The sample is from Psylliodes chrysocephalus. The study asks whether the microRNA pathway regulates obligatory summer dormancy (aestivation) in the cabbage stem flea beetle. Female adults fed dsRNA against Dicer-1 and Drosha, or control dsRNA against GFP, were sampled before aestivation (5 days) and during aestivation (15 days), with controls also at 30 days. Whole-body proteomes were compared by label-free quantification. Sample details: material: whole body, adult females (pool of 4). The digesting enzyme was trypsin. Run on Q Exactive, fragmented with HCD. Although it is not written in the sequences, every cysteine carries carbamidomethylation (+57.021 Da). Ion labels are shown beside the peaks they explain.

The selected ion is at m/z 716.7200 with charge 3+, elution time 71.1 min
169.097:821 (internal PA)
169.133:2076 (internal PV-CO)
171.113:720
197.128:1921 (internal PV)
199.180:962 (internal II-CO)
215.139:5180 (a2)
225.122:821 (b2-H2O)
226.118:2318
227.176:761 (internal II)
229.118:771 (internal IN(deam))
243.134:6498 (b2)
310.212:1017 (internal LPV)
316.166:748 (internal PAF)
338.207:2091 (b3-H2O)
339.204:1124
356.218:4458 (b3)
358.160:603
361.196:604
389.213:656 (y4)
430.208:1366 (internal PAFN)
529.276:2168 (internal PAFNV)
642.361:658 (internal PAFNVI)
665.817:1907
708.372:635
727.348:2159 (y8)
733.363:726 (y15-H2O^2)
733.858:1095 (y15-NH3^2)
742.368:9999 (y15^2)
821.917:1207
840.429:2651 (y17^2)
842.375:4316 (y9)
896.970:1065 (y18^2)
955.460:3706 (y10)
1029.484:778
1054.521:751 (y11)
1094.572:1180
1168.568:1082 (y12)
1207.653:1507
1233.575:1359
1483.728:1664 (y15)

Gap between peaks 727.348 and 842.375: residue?
They sit 115.027 apart, and that matches asparagine (N) with deamidation (residue mass 115.027).

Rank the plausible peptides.
EIILPVPAFNVIN(deam)GGSHAGNK (0.99)